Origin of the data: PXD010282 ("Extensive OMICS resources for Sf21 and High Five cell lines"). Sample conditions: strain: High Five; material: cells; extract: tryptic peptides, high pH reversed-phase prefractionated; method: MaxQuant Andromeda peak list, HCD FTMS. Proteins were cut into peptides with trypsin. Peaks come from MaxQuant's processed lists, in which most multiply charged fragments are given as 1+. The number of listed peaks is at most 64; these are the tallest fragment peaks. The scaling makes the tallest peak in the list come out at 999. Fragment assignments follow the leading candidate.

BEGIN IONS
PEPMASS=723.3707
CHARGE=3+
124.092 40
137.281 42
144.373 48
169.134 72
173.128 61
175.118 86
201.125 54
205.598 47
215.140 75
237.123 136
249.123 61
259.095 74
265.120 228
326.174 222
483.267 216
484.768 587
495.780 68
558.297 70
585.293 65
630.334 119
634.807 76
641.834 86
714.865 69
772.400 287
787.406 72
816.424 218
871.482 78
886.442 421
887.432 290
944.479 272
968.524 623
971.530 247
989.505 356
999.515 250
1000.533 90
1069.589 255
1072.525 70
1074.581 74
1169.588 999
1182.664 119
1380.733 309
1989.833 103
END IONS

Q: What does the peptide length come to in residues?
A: Peptide length = 20 residues.

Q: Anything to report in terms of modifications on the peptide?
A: No.

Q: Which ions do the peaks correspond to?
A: 175.118 y1, 483.267 y4, 630.334 y5, 816.424 y6, 944.479 y8, 1072.525 y9, 1169.588 y10, 585.293 y10^2, 641.834 y11^2, 558.297 b6, 772.400 b8, 886.442 b9, 999.515 b10, 971.530 a10, 173.128 int TV-CO, 201.125 int TV

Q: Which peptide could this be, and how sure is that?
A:
  RASAATVDNLPQGAWFPNPR | 0.99

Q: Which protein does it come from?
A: Titin-like (LOC113501661, A0A7E5WD45, Trichoplusia ni), residues 452 to 471.